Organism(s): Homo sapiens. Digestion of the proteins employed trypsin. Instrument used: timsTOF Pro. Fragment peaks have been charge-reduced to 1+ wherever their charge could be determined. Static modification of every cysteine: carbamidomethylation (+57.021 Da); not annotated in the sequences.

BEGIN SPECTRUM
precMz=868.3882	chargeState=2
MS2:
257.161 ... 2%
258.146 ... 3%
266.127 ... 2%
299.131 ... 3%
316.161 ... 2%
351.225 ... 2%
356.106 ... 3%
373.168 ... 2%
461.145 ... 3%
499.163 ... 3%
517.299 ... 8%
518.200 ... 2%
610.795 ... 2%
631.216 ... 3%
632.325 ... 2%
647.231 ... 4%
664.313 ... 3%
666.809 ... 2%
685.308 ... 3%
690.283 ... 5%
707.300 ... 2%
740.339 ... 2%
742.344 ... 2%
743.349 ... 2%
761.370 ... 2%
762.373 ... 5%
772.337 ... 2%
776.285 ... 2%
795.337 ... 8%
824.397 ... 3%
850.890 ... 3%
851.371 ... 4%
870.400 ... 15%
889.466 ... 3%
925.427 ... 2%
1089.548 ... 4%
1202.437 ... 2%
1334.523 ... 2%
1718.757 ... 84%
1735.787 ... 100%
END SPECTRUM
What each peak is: 517.299 (y4); 632.325 (y5 +D); 761.370 (y6 +E); 889.466 (y7 +K); 1089.548 (y9 +Q(+0.98)A); 610.795 (y10^2 +M); 647.231 (b5); 776.285 (b6 +Q(+0.98)); 795.337 (b13^2); 257.161 (y2-H2O); 258.146 (y2-NH3); 743.349 (y6-H2O); 666.809 (y11-NH3^2); 499.163 (b4-NH3)
Rank 1: QEEEMQ(+0.98)AKEDELQK, firm
Precursor error: +0.0 ppm | Share of listed intensity explained: 16% | Backbone bonds with an ion: 8 of 13 | Protein: Myosin-11 (MYH11, P35749) | Species: Homo sapiens | Precursor neutral mass: 1734.762 Da | Stretches of unproven order: Q1-E4, E11-Q13